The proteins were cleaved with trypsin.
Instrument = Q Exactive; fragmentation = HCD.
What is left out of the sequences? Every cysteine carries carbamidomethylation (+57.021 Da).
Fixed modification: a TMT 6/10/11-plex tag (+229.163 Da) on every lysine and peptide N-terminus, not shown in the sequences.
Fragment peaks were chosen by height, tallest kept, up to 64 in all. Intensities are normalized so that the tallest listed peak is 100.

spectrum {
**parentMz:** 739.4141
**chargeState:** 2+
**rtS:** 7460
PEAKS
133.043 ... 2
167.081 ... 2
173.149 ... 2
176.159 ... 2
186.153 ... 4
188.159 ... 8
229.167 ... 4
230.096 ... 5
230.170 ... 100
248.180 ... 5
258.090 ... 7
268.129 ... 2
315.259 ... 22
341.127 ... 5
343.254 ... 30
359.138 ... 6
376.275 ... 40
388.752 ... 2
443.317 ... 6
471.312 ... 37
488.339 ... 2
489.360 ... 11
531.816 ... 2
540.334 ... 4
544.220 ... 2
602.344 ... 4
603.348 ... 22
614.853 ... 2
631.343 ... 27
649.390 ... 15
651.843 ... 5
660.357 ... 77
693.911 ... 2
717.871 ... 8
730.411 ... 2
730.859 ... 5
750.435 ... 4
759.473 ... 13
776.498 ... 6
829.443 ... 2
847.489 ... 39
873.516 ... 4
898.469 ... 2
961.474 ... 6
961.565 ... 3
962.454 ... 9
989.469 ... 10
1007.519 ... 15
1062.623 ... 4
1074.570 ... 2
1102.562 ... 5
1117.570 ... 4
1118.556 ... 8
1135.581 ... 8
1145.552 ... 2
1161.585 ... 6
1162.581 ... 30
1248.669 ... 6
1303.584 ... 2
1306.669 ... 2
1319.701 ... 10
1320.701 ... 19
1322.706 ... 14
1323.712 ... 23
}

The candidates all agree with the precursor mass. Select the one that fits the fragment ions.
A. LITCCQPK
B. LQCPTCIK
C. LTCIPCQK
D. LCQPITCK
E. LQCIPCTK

The answer is B.

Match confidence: secure, 99%
Fragment annotation: 133.04 imm. C(cam) | 230.10 internal-CP-28 | 230.17 tag ion | 258.09 internal-CP | 315.26 a1 | 341.13 internal-CPT-18 | 343.25 b1 | 359.14 internal-CPT | 376.28 y1 | 443.32 a2 | 471.31 b2 | 489.36 y2 | 603.35 a3 | 631.34 b3 | 649.39 y3 | 730.41 parent-18(2+) | 750.44 y4 | 829.44 b5 | 847.49 y5 | 961.47 a6 | 989.47 b6 | 1007.52 y6 | 1074.57 a7 | 1102.56 b7 | 1117.57 y7-18 | 1118.56 y7-17 | 1135.58 y7